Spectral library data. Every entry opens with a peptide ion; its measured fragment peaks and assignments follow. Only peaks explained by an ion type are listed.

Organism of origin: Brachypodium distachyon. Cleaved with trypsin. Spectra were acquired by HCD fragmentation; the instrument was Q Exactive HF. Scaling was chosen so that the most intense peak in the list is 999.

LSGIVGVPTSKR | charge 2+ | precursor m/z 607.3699
<peaks>
173.128, 107 "a2"
175.119, 368 "y1"
201.122, 163 "b2"
240.135, 389 "b3-H2O"
258.145, 536 "b3"
270.182, 56 "int. GIV"
303.214, 97 "y2"
327.204, 58 "int. GIVG"
343.234, 500 "a4"
357.213, 186 "int. SGIV"
371.229, 174 "b4"
414.236, 123 "int. PTSK"
422.256, 80 "y8(2+)"
550.826, 58 "y11(2+)"
588.346, 938 "y5"
744.436, 999 "y7"
843.507, 770 "y8"
</peaks>
Posterior probability: 0.99

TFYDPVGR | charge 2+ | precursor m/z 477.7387
<peaks>
112.087, 22 "Imm-R-NH3"
120.081, 469 "Imm-F"
136.076, 348 "Imm-Y"
158.095, 36 "y1-NH3"
169.133, 44 "int. PV-CO"
175.119, 103 "y1"
197.128, 32 "int. PV"
214.634, 20 "y4(2+)"
221.128, 999 "a2"
249.124, 183 "b2"
251.103, 22 "int. YD-CO"
279.097, 21 "int. YD"
410.249, 25 "y4-H2O"
411.235, 30 "y4-NH3"
428.262, 810 "y4"
543.290, 118 "y5"
706.351, 301 "y6"
</peaks>
Posterior probability: 0.90

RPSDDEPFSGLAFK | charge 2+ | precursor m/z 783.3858
<peaks>
120.081, 775 "Imm-F"
129.102, 999 "y1-H2O"
130.086, 381 "y1-NH3"
147.113, 893 "y1"
191.118, 63 "int. AF-CO"
219.113, 56 "int. AF"
254.160, 108 "b2"
276.171, 143 "y2-H2O"
294.181, 939 "y2"
365.219, 459 "y3"
456.221, 278 "b4"
478.301, 86 "y4"
535.323, 122 "y5"
535.733, 166 "b10-H2O(2+)"
544.737, 76 "b10(2+)"
571.247, 490 "b5"
601.275, 92 "b11(2+)"
622.355, 107 "y6"
700.290, 352 "b6"
774.380, 87 "precursor-H2O(2+)"
866.475, 124 "y8"
944.413, 139 "b8"
1088.461, 617 "b10"
1110.557, 59 "y10"
1173.559, 179 "a11"
1201.553, 254 "b11"
1244.586, 126 "a12"
1272.583, 502 "b12"
1391.664, 125 "y13-H2O"
1419.648, 184 "b13"
</peaks>
Posterior probability: 0.99

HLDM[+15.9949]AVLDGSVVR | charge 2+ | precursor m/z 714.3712
<peaks>
110.072, 716 "Imm-H"
158.092, 31 "y1-NH3"
175.119, 269 "y1"
219.080, 33 "int. M[+15.9949]A"
223.155, 740 "a2"
251.150, 999 "b2"
348.166, 142 "b3-H2O"
366.177, 139 "b3"
513.213, 51 "b4"
517.309, 535 "y5"
520.250, 48 "b5-CH4SO"
556.255, 40 "a5"
584.249, 67 "b5"
619.316, 51 "b6-CH4SO"
632.337, 287 "y6"
682.372, 206 "precursor-CH4SO(2+)"
705.365, 60 "precursor-H2O(2+)"
728.388, 30 "y7-NH3"
732.399, 41 "b7-CH4SO"
745.421, 205 "y7"
796.395, 57 "b7"
844.492, 128 "y8"
911.423, 71 "b8"
1062.551, 96 "y10"
1113.591, 364 "y11-CH4SO"
1177.589, 235 "y11"
1290.662, 49 "y12"
</peaks>
Posterior probability: 0.99

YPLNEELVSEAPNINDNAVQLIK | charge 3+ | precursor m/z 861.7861
<peaks>
129.102, 999 "y1-H2O"
130.086, 419 "y1-NH3"
136.076, 268 "Imm-Y"
147.113, 774 "y1"
260.196, 382 "y2"
325.186, 426 "int. PLN"
373.281, 265 "y3"
454.230, 268 "int. PLNE"
501.340, 388 "y4"
583.272, 307 "int. PLNEE"
600.406, 186 "y5"
661.364, 211 "y12-NH3(2+)"
669.874, 597 "y12(2+)"
746.333, 317 "b6"
859.419, 637 "b7"
900.516, 372 "y8"
958.486, 466 "b8"
1014.557, 897 "y9"
1027.508, 369 "b9-H2O"
1127.645, 298 "y10"
1241.686, 207 "y11"
1245.601, 280 "b11"
1321.716, 169 "y12-NH3"
1338.737, 501 "y12"
</peaks>
Posterior probability: 0.99